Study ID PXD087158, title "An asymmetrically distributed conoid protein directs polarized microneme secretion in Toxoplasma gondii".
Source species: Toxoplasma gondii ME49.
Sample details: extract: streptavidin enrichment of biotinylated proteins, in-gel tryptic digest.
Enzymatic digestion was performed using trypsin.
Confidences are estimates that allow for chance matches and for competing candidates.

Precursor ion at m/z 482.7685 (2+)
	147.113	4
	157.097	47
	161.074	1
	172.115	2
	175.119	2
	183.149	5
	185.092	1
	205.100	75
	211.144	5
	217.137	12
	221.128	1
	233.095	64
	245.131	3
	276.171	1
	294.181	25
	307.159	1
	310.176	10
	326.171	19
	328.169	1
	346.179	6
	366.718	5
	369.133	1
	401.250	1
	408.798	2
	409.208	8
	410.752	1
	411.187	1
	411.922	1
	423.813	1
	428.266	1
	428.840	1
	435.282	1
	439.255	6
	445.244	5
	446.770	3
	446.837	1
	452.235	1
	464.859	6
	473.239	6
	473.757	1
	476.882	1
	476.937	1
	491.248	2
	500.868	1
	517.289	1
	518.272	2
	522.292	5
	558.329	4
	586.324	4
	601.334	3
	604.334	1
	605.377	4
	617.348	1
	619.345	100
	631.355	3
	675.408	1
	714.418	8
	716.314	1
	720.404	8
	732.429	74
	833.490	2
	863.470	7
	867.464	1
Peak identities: 175.119: y1 +R; 605.377: y5; 720.404: y6 +D; 833.490: y7 +L; 245.131: b2 +ML; 217.137: a2
Best hit: MLDAFLVR, 90%
Modified residues: none
Chemical formula: C44H73N11O11S
Theoretical neutral mass: 963.5212 Da
Mass error: +1.3 ppm
Source protein: ARID/BRIGHT DNA binding domain-containing protein (TGME49_246170, S8ERL9)
Organism: Toxoplasma gondii
Measured neutral mass: 963.522 Da
Probable second peptide in the scan: TMLPLDFK (2+), giving 147.113: y1; 233.095: b2; 294.181: y2; 346.179: b3; 409.208: y3; 522.292: y4; 619.345: y5; 732.429: y6; 863.470: y7